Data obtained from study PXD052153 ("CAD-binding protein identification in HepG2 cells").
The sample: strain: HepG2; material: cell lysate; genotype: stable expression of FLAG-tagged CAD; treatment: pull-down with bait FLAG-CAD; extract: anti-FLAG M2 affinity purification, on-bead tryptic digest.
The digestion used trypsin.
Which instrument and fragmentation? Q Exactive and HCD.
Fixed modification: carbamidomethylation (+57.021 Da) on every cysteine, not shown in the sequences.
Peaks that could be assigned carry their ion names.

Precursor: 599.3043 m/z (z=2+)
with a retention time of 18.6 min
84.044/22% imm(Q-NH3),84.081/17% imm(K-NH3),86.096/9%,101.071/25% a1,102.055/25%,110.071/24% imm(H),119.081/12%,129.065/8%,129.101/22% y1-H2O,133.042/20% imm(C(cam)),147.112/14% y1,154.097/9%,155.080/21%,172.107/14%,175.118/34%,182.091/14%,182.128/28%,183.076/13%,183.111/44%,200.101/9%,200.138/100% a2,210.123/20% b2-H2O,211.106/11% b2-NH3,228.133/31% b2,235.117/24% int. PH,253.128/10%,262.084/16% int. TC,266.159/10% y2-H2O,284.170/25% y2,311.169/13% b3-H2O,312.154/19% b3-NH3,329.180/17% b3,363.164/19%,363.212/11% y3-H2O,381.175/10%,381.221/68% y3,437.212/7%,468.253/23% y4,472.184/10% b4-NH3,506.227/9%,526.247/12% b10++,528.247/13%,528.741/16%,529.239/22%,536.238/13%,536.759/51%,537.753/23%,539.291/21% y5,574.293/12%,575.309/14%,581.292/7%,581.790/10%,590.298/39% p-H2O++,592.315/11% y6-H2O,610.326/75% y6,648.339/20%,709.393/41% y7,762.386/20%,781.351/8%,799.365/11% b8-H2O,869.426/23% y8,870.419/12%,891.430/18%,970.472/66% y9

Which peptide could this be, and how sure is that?
1. QVTCVAASPHK, probability 0.99

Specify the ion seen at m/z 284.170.
m/z 284.170 = y2; the last 2 residues (HK), charge 1+.

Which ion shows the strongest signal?
Ion: a2. m/z: 200.138. Corresponds to the first 2 residues (QV), charge 1+, minus CO.

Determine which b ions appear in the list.
b2, b3 and b10.